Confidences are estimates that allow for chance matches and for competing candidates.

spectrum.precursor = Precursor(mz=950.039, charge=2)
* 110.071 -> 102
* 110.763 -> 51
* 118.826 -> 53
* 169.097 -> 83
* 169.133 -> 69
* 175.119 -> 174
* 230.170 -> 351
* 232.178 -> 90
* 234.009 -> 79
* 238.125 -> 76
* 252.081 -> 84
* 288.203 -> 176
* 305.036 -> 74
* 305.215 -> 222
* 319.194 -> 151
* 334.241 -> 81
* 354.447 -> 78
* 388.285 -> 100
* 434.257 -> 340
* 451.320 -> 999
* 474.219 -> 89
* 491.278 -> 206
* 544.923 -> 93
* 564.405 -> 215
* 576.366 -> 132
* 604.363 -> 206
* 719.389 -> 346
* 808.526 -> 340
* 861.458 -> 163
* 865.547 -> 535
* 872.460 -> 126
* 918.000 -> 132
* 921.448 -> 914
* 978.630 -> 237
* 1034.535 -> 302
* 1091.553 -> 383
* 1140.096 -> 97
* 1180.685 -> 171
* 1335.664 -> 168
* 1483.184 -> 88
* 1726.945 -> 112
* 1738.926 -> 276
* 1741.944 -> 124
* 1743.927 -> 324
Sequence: [+304.2071]-EGIDSDIGPFIK[+304.2071], almost certain, 99%
Formula: C74[13C]14H141N15[15N]4O26
Monoisotopic mass: 1898.0646 Da
Intensity explained: 62%
Bond coverage: 9 of 11
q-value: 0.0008
Protein: Tyrosine-protein kinase JAK1 (Jak1, P52332)
Residues the ladder does not order: S5-D6, P9-F10
Fragment annotation:
m/z 451.320: y1+
m/z 921.448: b6+
m/z 865.547: y5+
m/z 1091.553: b8+
m/z 719.389: b4+
m/z 808.526: y4+
m/z 434.257: b1+
m/z 1034.535: b7+
m/z 978.630: y6+
m/z 305.215: tag ion
m/z 564.405: y2+
m/z 491.278: b2+
m/z 604.363: b3+
m/z 1180.685: y8+
m/z 1335.664: b10+
m/z 576.366: a3+

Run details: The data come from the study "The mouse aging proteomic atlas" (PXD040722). The sample was obtained from Mus musculus. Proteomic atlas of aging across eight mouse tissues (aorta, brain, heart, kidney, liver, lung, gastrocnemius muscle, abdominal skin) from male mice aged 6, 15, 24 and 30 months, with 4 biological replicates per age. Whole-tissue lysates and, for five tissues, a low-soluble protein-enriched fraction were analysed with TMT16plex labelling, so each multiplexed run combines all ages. Proteins were cut into peptides with trypsin. The mass spectrometer was Orbitrap Fusion Lumos.